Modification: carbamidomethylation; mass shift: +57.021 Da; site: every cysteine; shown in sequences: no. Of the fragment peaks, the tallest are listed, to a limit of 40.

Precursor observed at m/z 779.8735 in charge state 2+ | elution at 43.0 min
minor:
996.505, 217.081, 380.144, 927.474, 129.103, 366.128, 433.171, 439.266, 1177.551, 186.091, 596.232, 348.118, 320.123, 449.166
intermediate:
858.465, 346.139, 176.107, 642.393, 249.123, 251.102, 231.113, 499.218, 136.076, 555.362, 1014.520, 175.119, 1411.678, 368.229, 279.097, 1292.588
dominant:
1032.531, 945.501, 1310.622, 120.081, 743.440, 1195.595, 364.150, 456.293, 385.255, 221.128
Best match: FTDYSSDTSVAPIR (confident, 99%)
Chemical formula: C68H103N17O25
Theoretical neutral mass: 1557.7311 Da
Protein: TATA-binding protein-associated factor mot1 (SMACR_02000, A0A8S8ZLZ6)
Location: 388-401
Protein's organism: Sordaria macrospora
Fragment matches: [(175.119, "y1 +R"), (385.255, "y3 +PI"), (456.293, "y4 +A"), (555.362, "y5 +V"), (642.393, "y6 +S"), (743.440, "y7 +T"), (858.465, "y8 +D"), (945.501, "y9 +S"), (1032.531, "y10 +S"), (1195.595, "y11 +Y"), (1310.622, "y12 +D"), (1411.678, "y13 +T"), (249.123, "b2 +FT"), (364.150, "b3 +D"), (368.229, "y3-NH3"), (439.266, "y4-NH3"), (1014.520, "y10-H2O"), (231.113, "b2-H2O"), (346.139, "b3-H2O"), (596.232, "b5-H2O"), (221.128, "a2"), (217.081, "internal-TD"), (251.102, "internal-YS"), (279.097, "internal-DY"), (348.118, "internal-DYS-H2O"), (366.128, "internal-DYS"), (380.144, "internal-TDY"), (120.081, "imm. F"), (136.076, "imm. Y")]

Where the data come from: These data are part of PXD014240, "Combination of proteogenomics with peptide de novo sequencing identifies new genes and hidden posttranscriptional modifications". The sample was sourced from Sordaria macrospora. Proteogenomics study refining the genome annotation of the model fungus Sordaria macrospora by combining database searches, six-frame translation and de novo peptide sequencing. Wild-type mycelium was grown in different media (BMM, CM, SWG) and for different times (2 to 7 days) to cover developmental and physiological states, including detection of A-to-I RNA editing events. Sample details: strain: R19027 (wild type); genotype: wild type; genome: PRJNA391581; material: mycelium; time: 7 days; medium: BMM liquid medium; method: trypsin digestion, pH 8. Enzyme: trypsin.